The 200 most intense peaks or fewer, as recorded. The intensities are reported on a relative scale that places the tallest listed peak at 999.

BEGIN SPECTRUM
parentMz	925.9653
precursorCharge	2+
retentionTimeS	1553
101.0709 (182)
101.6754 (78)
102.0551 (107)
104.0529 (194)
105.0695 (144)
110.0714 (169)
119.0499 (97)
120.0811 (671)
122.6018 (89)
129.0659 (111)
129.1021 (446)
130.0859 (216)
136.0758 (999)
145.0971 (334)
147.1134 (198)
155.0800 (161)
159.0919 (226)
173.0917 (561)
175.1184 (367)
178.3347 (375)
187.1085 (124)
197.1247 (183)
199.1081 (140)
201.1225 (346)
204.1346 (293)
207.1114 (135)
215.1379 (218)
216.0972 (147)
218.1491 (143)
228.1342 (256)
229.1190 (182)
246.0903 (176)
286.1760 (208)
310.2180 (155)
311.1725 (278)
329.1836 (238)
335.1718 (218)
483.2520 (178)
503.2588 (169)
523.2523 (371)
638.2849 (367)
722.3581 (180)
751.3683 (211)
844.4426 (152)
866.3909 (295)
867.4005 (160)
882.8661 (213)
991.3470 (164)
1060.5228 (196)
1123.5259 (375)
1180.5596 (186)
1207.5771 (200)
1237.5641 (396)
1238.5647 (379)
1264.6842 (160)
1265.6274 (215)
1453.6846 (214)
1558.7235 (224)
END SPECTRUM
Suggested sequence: TAINTLNGSIDIDSTMGK - confident, 99%
Modified residues: none; Monoisotopic mass: 1849.9091 Da; Share of listed intensity explained: 44%; Cleavages seen: 11 of 17; Protein match: Chemotaxis protein CheA (VC_2063, Q9KQD7); Residues: 614-631; Measured neutral mass: 1849.916 Da; Residues whose order the peaks leave open: T1-A2, N4-L6, G8-I10, S14-T15
Matched peaks: 173.0917 -> b2, 129.1021 -> y1-H2O, 1237.5641 -> y12, 1238.5647 -> y12 M+1, 1123.5259 -> y11, 523.2523 -> y5, 638.2849 -> y6, 145.0971 -> a2, 866.3909 -> y8, 204.1346 -> y2, 311.1725 -> int. INT-H2O, 329.1836 -> int. INT, 335.1718 -> y3, 130.0859 -> y1-NH3, 751.3683 -> y7, 286.1760 -> b3, 147.1134 -> y1, 104.0529 -> Imm-M, 483.2520 -> b5-H2O, 155.0800 -> b2-H2O, 867.4005 -> y8 M+1, 187.1085 -> y2-NH3

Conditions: Source species: Vibrio cholerae O1 biovar El Tor str. N16961. Experimental condition: strain: N16961; material: membrane fraction; fraction: gel band 10. Protein digestion was performed with trypsin. Recorded on Orbitrap Fusion Lumos.